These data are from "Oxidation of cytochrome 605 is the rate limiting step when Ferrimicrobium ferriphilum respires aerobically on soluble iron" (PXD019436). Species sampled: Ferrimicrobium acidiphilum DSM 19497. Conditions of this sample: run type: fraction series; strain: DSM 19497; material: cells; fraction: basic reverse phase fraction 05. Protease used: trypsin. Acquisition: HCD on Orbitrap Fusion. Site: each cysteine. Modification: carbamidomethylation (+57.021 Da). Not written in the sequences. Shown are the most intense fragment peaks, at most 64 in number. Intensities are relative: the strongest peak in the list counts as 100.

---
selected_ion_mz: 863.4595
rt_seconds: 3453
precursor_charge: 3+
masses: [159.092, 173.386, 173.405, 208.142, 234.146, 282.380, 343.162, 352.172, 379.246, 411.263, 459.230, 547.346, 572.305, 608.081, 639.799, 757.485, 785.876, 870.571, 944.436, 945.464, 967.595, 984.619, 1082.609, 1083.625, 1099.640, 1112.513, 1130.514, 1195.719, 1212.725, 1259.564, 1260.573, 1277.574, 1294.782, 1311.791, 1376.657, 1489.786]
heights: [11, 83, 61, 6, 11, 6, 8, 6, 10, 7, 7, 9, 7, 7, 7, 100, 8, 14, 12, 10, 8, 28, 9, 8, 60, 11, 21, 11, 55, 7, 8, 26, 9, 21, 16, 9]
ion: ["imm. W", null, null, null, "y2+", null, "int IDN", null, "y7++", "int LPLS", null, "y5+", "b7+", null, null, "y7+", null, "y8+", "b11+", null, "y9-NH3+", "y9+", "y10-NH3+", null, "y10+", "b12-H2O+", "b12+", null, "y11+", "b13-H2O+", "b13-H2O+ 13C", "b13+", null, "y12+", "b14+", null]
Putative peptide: STAGAALEDAGWFVIDNLPLSLISK - 90%
PTMs: none
Chemical formula: C118H186N28O37
Monoisotopic mass: 2587.3534 Da
Share of listed intensity explained: 66%
Bonds covered: 11 of 24
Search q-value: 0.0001
Source protein: GlmZ(SRNA)-inactivating NTPase (FEAC_13560, A0A0D8FV89)
Position in protein: 16-40
Taxon: Ferrimicrobium acidiphilum
Observed mass: 2587.357 Da